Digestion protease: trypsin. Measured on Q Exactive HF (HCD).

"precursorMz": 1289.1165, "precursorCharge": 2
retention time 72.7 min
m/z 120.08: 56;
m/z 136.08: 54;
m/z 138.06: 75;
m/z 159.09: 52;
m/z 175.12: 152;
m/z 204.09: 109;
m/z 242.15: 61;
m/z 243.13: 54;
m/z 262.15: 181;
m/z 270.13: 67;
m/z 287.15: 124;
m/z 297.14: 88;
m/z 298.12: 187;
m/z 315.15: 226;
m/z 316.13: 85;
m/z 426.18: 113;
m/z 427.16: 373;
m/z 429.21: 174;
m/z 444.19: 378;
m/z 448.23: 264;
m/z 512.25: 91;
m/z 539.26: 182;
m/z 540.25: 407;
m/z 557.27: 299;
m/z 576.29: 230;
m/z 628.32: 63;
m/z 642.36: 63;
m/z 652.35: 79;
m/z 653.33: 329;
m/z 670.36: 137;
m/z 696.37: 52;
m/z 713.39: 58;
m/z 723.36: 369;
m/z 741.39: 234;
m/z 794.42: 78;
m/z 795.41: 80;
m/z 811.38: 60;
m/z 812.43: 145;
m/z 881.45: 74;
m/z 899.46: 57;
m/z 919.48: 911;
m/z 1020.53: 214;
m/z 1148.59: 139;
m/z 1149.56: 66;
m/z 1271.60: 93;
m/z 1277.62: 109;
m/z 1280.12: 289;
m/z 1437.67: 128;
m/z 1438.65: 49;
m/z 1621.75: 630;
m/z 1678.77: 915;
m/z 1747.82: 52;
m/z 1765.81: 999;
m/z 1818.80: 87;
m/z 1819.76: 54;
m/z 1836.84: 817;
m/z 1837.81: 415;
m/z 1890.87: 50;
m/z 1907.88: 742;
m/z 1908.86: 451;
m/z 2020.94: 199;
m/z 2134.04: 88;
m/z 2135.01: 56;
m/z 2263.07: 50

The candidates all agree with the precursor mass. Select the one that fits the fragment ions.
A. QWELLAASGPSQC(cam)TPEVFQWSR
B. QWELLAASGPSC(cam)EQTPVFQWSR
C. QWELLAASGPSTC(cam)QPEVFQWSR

Select B (QWELLAASGPSC(cam)EQTPVFQWSR). Match counts for b and y ions: 23 for A, 26 for B and 22 for C.

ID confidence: firm
Labelled peaks:
- 120.08: immonium F
- 159.09: immonium W
- 175.12: y1+
- 243.13: EL internal
- 262.15: y2+
- 287.15: a2+
- 297.14: b2-H2O+
- 298.12: b2-NH3+
- 315.15: b2+
- 316.13: WE internal
- 426.18: b3-H2O+
- 427.16: b3-NH3+
- 429.21: WEL internal
- 444.19: b3+
- 448.23: y3+
- 539.26: b4-H2O+
- 540.25: b4-NH3+
- 557.27: b4+
- 576.29: y4+
- 642.36: a5+
- 652.35: b5-H2O+
- 653.33: b5-NH3+
- 670.36: b5+
- 723.36: y5+
- 741.39: b6+
- 794.42: b7-H2O+
- 795.41: b7-NH3+
- 811.38: y13++
- 812.43: b7+
- 881.45: b8-H2O+
- 899.46: b8+
- 919.48: y7+
- 1020.53: y8+
- 1148.59: y9+
- 1277.62: y10+
- 1280.12: precursor-H2O++
- 1437.67: y11+
- 1621.75: y13+
- 1678.77: y14+
- 1765.81: y15+
- 1836.84: y16+
- 1890.87: y17-NH3+
- 1907.88: y17+
- 2020.94: y18+
- 2134.04: y19+
- 2263.07: y20+